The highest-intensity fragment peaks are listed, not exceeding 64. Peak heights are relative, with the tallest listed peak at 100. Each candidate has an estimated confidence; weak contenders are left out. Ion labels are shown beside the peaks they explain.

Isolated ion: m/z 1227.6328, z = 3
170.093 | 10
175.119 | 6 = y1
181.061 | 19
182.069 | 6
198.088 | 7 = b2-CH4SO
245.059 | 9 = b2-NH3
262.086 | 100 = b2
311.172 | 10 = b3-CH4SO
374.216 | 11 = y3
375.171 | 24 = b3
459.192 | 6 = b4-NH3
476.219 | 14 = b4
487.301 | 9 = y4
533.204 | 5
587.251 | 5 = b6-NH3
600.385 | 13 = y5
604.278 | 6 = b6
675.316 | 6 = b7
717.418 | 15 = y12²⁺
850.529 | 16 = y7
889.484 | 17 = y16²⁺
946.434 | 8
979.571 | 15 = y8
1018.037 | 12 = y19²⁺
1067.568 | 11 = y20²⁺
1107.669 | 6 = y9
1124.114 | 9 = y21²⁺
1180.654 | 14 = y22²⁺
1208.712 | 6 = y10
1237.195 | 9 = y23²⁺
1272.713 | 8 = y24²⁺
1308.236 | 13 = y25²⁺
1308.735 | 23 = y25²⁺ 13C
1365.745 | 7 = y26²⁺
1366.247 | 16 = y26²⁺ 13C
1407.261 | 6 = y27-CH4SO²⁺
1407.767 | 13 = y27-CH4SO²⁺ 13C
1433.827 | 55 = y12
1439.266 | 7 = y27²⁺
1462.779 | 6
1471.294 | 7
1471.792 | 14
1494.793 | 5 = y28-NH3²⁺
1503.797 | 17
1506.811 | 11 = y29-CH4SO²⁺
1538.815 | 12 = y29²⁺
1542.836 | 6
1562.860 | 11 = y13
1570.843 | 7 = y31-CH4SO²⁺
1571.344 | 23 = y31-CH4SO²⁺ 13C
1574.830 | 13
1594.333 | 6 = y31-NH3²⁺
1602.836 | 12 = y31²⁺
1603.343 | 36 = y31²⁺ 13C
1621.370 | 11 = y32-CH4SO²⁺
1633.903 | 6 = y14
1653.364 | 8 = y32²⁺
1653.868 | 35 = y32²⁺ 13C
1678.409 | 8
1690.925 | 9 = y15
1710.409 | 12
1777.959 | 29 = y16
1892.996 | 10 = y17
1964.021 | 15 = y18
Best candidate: NM(+15.99)ITGAAQM(+15.99)DAAILLVAADSGAEPQTKEHLLLAQR at M+1 (good)
Modified residues: oxidation on M2 and oxidation on M9; Chemical formula: C156H263N45O53S2; Monoisotopic mass: 3678.8709 Da; Backbone bonds with an ion: 29 of 34; Neutral mass: 3679.877 Da (M+1 peak); Order not shown by the fragments: N1-M2, G5-A6, P24-Q25, H29-L30, A33-Q34

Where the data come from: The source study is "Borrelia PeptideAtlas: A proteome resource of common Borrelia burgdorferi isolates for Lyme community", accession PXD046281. The sample was sourced from Borreliella burgdorferi. Sample conditions: run type: fraction series; strain: B31-5A4; extract: total proteome, high pH reversed-phase fractionation; fraction: fraction 7.